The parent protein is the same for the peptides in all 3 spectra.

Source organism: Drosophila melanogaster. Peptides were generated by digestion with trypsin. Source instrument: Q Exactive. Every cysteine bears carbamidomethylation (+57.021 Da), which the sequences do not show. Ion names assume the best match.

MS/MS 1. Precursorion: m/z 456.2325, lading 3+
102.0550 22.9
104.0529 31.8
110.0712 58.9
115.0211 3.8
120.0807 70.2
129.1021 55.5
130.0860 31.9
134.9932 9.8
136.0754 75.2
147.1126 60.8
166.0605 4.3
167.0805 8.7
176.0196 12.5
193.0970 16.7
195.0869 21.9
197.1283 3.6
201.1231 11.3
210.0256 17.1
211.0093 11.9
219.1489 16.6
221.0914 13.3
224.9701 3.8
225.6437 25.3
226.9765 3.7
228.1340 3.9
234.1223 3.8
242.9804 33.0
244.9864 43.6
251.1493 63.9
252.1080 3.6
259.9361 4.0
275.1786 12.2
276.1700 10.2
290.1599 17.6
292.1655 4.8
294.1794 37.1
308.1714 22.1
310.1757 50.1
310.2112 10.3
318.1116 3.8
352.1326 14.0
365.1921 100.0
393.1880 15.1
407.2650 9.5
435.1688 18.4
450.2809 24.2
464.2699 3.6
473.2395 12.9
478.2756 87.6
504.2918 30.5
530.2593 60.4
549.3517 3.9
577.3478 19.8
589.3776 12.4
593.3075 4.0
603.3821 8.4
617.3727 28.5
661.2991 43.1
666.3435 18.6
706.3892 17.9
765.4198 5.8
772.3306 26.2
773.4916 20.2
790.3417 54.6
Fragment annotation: 147.1126 is y1 +K; 310.1757 is y2 +Y; 473.2395 is y3 +Y; 530.2593 is y4 +G; 661.2991 is y5 +M; 790.3417 is y6 +E; 251.1493 is b2 +IH; 365.1921 is b3 +N; 478.2756 is b4 +I; 577.3478 is b5 +V; 706.3892 is b6 +E; 129.1021 is y1-18; 130.0860 is y1-17; 292.1655 is y2-18; 772.3306 is y6-18; 450.2809 is a4; 549.3517 is a5; 193.0970 is int(GY-28); 221.0914 is int(GY); 228.1340 is int(NI); 252.1080 is int(HN); 318.1116 is int(EMG); 352.1326 is int(MGY); 102.0550 is immonium E; 104.0529 is immonium M; 110.0712 is immonium H; 136.0754 is immonium Y
Top candidate: IHNIVEMGYYK - 0.99

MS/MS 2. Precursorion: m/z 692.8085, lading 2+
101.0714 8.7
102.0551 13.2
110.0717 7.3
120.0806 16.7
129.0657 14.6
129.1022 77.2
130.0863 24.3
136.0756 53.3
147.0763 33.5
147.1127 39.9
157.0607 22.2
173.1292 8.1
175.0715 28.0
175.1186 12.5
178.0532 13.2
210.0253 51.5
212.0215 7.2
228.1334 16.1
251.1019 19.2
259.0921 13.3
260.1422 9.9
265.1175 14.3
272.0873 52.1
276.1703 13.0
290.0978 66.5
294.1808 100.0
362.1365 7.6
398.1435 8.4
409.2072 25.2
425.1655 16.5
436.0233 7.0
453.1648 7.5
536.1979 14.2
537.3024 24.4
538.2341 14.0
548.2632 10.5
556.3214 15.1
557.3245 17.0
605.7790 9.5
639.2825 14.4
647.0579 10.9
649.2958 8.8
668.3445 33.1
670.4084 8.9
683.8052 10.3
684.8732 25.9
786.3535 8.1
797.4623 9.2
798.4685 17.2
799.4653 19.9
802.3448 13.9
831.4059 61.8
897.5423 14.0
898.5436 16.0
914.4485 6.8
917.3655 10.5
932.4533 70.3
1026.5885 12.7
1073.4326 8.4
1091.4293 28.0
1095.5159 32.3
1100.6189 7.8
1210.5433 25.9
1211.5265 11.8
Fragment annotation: 147.1127 is y1 +K; 294.1808 is y2 +F; 409.2072 is y3 +D; 537.3024 is y4 +K; 668.3445 is y5 +M; 831.4059 is y6 +Y; 932.4533 is y7 +T; 1095.5159 is y8 +Y; 548.2632 is y8(2+); 1210.5433 is y9 +D; 605.7790 is y9(2+); 649.2958 is y10(2+) +S; 175.0715 is b2 +SS; 290.0978 is b3 +D; 453.1648 is b4 +Y; 1091.4293 is b9; 129.1022 is y1-18; 130.0863 is y1-17; 276.1703 is y2-18; 914.4485 is y7-18; 157.0607 is b2-18; 272.0873 is b3-18; 536.1979 is b5-18; 1073.4326 is b9-18; 147.0763 is a2; 425.1655 is a4; 683.8052 is prec-18(2+); 260.1422 is int(MK); 265.1175 is int(YT); 538.2341 is int(YMKD); 120.0806 is immonium F; 136.0756 is immonium Y
Top candidate: SSDYTYMKDFK - 0.99

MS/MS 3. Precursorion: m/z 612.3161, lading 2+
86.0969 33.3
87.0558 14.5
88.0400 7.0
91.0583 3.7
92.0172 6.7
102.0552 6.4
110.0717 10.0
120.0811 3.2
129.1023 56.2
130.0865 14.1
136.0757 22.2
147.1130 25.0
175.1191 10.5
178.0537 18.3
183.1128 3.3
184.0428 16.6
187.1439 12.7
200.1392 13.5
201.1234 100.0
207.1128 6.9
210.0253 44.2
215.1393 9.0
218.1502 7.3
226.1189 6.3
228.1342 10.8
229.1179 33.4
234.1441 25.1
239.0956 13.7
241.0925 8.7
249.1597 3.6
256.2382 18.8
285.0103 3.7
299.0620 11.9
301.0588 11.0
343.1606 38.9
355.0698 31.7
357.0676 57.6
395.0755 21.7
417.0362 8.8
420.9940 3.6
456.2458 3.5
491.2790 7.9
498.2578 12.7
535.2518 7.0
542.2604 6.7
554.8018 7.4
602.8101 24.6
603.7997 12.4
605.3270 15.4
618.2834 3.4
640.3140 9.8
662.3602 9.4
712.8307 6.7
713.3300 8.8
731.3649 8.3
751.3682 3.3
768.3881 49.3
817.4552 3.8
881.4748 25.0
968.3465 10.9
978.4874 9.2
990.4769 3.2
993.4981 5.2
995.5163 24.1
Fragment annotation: 147.1130 is y1 +K; 234.1441 is y2 +S; 491.2790 is y4 +KE; 605.3270 is y5 +N; 768.3881 is y6 +Y; 881.4748 is y7 +L; 995.5163 is y8 +N; 498.2578 is y8(2+); 554.8018 is y9(2+) +L; 229.1179 is b2 +DL; 343.1606 is b3 +N; 456.2458 is b4 +L; 990.4769 is b8; 129.1023 is y1-18; 130.0865 is y1-17; 751.3682 is y6-17; 978.4874 is y8-17; 88.0400 is a1; 201.1234 is a2; 603.7997 is prec-17(2+); 200.1392 is int(LN-28); 228.1342 is int(LN); 535.2518 is int(YNKE); 86.0969 is immonium L/I; 87.0558 is immonium N; 102.0552 is immonium E; 136.0757 is immonium Y
Top candidate: DLNLYNKESK - 0.99

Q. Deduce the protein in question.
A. Larval serum protein 1 beta chain (Lsp1beta, P11996).

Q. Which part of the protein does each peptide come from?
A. SSDYTYMKDFK (213-223), DLNLYNKESK (277-286), IHNIVEMGYYK (403-413).

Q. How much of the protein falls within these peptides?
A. In residues: 32 of 789, or 4%.